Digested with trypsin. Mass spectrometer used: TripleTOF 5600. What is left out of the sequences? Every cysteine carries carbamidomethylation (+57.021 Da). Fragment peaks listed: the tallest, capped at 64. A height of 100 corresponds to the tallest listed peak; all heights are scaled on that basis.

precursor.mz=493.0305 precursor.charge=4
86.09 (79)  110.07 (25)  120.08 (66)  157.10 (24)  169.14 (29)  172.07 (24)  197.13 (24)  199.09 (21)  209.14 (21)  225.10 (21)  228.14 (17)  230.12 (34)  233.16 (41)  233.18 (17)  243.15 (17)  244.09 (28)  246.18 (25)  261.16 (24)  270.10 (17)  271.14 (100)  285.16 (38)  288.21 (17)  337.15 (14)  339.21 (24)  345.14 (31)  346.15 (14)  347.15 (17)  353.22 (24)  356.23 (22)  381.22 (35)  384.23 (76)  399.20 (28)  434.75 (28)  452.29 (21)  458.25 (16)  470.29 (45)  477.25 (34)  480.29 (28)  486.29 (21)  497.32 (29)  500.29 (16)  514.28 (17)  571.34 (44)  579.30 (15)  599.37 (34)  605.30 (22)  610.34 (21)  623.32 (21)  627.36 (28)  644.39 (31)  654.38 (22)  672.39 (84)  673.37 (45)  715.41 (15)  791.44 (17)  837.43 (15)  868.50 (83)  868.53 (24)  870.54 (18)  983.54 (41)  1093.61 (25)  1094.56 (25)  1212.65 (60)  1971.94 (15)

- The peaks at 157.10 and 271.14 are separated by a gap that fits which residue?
  The residue matching the gap of 114.04 is asparagine (N), residue mass 114.04.

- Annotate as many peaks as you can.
  246.18: y(2) +VK, 470.29: y(4) +SH, 571.34: y(5) +T, 672.39: y(6) +T, 868.50: y(8) +PV, 434.75: y(8)^2, 983.54: y(9) +D, 1212.65: y(11) +TQ, 157.10: b(2) +VG, 271.14: b(3) +N, 384.23: b(4) +L, 497.32: b(5) +I, 644.39: b(6) +F, 654.38: y(6)-H2O, 1093.61: y(10)-H2O, 1094.56: y(10)-NH3, 480.29: b(5)-NH3, 627.36: b(6)-NH3, 243.15: a(3), 356.23: a(4), 169.14: internal-PV-CO, 197.13: internal-PV, 225.10: internal-SH, 228.14: internal-NL, 230.12: internal-TQ, 233.16: internal-IF-CO, 244.09: internal-QD, 261.16: internal-IF, 285.16: internal-GNL, 345.14: internal-TQD, 623.32: internal-PVTTSH, 86.09: Imm-L/I, 120.08: Imm-F, 346.15: internal-TQD isotope

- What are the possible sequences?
  VGNLIFITQDPVTTSHVK
Assignment confidence: almost certain
Also possible: none found

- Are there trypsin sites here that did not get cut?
  None were missed.

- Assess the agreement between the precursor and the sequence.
  From the calculated m/z, 493.0243, an error of +12.6 ppm follows.